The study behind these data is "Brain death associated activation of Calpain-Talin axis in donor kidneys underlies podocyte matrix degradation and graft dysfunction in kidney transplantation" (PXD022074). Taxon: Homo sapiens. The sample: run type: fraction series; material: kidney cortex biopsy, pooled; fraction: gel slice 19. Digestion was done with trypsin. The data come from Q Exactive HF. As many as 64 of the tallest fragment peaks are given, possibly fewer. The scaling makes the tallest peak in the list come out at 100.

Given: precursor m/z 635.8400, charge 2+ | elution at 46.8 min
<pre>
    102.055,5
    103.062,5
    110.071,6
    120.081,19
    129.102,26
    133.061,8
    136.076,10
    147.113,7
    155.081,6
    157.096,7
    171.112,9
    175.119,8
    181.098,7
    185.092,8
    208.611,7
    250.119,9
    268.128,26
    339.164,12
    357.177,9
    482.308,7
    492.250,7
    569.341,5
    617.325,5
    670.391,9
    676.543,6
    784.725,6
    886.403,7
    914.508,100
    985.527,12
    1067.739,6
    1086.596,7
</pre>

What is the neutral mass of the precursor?
That works out to 1269.665 Da: (m/z − 1.00728) × 2.

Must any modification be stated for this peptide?
Negative.

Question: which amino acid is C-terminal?
R = arginine.

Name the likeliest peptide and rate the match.
SPTAPFTSPLPR 90%

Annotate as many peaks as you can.
175.119: y1, 482.308: y4, 569.341: y5, 670.391: y6, 914.508: y8, 1086.596: y10, 185.092: b2, 357.177: b4, 268.128: b3-H2O, 339.164: b4-H2O, 157.096: a2, 120.081: immonium F

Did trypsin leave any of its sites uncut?
The peptide contains none.

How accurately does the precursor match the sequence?
Since the calculated m/z is 635.8431, the error works out to -4.9 ppm.

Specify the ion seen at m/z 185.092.
It is b2 at m/z 185.092: the first 2 residues (SP), charge 1+.

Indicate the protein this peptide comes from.
Peroxisomal membrane protein 11C (PEX11G, Q96HA9), residues 157 to 168.